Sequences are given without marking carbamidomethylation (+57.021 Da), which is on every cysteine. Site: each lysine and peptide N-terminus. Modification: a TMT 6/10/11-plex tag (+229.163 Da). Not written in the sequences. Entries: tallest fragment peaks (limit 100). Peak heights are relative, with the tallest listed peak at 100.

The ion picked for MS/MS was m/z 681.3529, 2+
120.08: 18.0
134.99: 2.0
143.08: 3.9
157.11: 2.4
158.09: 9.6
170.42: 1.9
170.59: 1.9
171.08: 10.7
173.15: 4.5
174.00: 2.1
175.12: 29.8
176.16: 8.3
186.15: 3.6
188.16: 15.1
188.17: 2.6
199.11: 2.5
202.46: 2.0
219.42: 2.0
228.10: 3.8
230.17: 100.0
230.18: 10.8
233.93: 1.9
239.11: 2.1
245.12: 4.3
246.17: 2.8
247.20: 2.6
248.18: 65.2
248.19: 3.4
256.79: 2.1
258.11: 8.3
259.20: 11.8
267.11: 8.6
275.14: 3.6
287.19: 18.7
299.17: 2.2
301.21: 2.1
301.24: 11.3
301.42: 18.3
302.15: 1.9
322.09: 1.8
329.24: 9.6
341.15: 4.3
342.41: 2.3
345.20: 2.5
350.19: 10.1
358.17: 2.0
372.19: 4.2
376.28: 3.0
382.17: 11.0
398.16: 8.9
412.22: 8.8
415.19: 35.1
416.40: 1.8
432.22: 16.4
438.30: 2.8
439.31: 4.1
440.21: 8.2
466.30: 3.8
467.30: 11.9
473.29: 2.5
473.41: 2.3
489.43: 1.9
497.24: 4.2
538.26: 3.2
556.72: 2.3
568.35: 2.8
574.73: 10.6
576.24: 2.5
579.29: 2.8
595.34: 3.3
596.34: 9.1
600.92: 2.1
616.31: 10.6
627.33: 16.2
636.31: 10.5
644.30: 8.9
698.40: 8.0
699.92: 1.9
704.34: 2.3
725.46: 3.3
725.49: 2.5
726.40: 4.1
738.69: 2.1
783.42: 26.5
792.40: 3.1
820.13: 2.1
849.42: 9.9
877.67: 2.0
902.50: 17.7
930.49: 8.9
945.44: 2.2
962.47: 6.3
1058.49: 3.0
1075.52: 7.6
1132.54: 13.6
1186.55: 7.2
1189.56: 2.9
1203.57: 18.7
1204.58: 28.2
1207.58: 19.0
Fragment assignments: y1 +R at 175.12, y4 +P(ox)GS at 432.22, y5 +F at 579.29, y6 +G at 636.31, y8 +GV at 792.40, y9 +G at 849.42, y10 +P(ox) at 962.47, y11 +P(ox) at 1075.52, y11++ at 538.26, b1 +G at 287.19, b5 at 627.33, b6 +V at 726.40, b7 +G at 783.42, b8 +F at 930.49, y1-H2O at 157.11, y1-NH3 at 158.09, y2-NH3 at 245.12, y3-NH3 at 302.15, y4-NH3 at 415.19, y10-NH3 at 945.44, y11-NH3 at 1058.49, a1 at 259.20, a6 at 698.40, a8 at 902.50, P(ox)GG internal at 228.10, P(ox)GS internal at 258.11, P(ox)P(ox)GG internal at 341.15, P(ox)P(ox)GGV internal at 440.21, P(ox)P(ox)GGVG internal at 497.24, Imm-F at 120.08, intact tag at 230.17
First choice: GP(ox)P(ox)GGVGFP(ox)GSR (75%) or other (25%)
Neutral mass: 1360.691 Da

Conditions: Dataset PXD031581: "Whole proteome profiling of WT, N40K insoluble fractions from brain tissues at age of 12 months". Sample origin: Mus musculus. Conditions of this sample: run type: fraction series; material: hippocampus; time: 12 months of age; extract: RIPA-insoluble fraction (8 M urea, 2% SDS); tmt mix: wild type and N40K transgenic; fraction: 36. Protease for the digest: trypsin. Measured on Q Exactive HF (HCD).